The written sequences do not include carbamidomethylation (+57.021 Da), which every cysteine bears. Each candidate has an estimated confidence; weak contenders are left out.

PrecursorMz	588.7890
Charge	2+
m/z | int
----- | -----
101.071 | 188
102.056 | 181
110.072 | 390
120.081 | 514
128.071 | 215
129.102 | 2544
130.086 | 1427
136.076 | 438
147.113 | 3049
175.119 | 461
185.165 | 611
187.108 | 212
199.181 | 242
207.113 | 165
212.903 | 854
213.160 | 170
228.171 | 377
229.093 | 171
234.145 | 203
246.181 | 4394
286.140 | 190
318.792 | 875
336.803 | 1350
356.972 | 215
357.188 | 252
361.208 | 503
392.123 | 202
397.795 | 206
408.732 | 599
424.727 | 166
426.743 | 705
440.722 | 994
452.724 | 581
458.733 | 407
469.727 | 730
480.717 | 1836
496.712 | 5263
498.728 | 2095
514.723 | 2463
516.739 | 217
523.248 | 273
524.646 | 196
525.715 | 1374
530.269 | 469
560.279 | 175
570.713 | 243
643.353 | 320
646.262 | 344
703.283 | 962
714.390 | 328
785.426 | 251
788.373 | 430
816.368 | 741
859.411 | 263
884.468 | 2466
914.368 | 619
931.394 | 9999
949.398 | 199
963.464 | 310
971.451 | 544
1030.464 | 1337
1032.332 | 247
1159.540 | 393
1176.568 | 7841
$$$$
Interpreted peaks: imm. E at 102.056, y1-H2O at 129.102, y1-NH3 at 130.086, y1 at 147.113, y2-H2O at 228.171, y2 at 246.181, internal-GID at 286.140, b3 at 357.188, y3 at 361.208, b5 at 646.262, b6 at 703.283, a7 at 788.373, b7 at 816.368, b8-NH3 at 914.368, b8 at 931.394, b9 at 1030.464, prec at 1176.568
Top candidate: RAEECGIDVK (0.99)
Chemical formula: C47H81N15O18S
Mass error: +2.5 ppm
Explained intensity: 53%
Cleavages seen: 6 of 9
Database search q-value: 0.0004
Precursor neutral mass: 1175.563 Da
Order taken from the database: R1-E3, E4-C5

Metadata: Species of origin: Nicotiana benthamiana. Recorded for this sample: material: leaf; extract: streptavidin-enriched biotinylated proteins; treatment: biotin labelling; method: Q Exactive HF, top7; pooled peak list. Protease for the digest: trypsin. Note that fragments of known charge are reported as if singly charged.